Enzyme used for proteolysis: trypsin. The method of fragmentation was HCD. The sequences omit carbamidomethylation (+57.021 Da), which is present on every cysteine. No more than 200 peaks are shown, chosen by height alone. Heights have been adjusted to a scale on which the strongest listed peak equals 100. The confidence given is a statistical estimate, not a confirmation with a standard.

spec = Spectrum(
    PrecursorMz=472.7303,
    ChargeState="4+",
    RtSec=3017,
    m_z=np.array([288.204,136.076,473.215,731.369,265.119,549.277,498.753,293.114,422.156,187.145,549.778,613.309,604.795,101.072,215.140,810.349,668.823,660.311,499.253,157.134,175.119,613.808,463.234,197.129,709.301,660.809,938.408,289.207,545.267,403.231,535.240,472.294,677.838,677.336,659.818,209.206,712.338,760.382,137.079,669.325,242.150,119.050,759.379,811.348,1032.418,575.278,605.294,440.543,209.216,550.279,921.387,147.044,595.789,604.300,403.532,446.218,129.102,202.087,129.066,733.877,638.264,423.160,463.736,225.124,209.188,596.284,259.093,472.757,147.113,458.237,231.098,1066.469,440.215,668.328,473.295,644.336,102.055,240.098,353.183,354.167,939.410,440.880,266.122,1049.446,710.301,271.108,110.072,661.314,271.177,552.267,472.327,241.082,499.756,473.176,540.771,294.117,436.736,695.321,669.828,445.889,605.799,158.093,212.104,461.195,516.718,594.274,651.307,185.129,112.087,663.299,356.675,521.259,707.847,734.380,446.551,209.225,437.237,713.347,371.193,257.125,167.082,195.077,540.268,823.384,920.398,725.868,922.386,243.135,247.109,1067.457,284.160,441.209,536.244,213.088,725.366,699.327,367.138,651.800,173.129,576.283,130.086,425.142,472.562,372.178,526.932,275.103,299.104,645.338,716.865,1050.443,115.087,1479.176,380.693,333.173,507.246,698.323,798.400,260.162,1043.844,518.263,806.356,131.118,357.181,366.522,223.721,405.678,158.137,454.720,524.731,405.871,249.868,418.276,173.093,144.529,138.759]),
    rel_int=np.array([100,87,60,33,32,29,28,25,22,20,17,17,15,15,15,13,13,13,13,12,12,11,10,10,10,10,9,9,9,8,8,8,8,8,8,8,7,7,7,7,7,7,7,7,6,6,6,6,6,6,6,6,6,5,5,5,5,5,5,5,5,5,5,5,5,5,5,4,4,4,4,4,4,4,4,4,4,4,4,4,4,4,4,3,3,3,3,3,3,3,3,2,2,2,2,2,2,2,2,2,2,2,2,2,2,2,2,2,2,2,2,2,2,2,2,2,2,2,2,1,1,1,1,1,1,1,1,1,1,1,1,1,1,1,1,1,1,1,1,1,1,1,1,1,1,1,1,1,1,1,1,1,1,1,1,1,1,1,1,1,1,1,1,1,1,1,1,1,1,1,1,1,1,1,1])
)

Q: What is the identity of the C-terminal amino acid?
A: Residue: arginine (R).

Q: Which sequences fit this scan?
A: YEELQQTAGRHGDDLR [confident]

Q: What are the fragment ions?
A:
175.119: y1
288.204: y2
403.231: y3
518.263: y4
575.278: y5
712.338: y6
356.675: y6^2
463.234: y8^2
498.753: y9^2
549.277: y10^2
366.522: y10^3
613.309: y11^2
677.336: y12^2
733.877: y13^2
798.400: y14^2
293.114: b2
422.156: b3
535.240: b4
663.299: b5
158.093: y1-NH3
271.177: y2-NH3
454.720: y8-NH3^2
540.268: y10-H2O^2
604.300: y11-H2O^2
604.795: y11-NH3^2
668.328: y12-H2O^2
668.823: y12-NH3^2
725.366: y13-NH3^2
275.103: b2-H2O
265.119: a2
507.246: a4
129.066: int(AG)
173.093: int(TA)
215.140: int(EL-CO)
225.124: int(EL-H2O)
231.098: int(EE-CO)
241.082: int(EE-H2O)
242.150: int(LQ)
243.135: int(EL)
257.125: int(QQ)
259.093: int(EE)
353.183: int(ELQ-H2O)
354.167: int(EEL-H2O)
371.193: int(ELQ)
372.178: int(EEL)
425.142: int(HGDD)
499.253: int(ELQQ)
101.072: immonium Q
102.055: immonium E
110.072: immonium H
112.087: immonium R-NH3
136.076: immonium Y
137.079: immonium Y isotope
266.122: a2 isotope
289.207: y2 isotope
294.117: b2 isotope
423.160: b3 isotope
463.736: y8^2 isotope
536.244: b4 isotope
540.771: y10-H2O^2 isotope
549.778: y10^2 isotope
550.279: y10^2 2nd isotope
576.283: y5 isotope
605.294: y11-NH3^2 isotope
605.799: y11-NH3^2 2nd isotope
613.808: y11^2 isotope
669.325: y12-NH3^2 isotope
669.828: y12-NH3^2 2nd isotope
677.838: y12^2 isotope
713.347: y6 isotope
725.868: y13-NH3^2 isotope
734.380: y13^2 isotope

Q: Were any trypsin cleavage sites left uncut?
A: 1, C-terminal to R10.

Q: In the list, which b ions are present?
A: b2, b3, b4 and b5.

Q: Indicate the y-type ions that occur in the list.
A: y1, y2, y3, y4, y5, y6, y8, y9, y10, y11, y12, y13 and y14.

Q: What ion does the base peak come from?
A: The signal at m/z 288.204 is annotated y2: the last 2 residues (LR), charge 1+.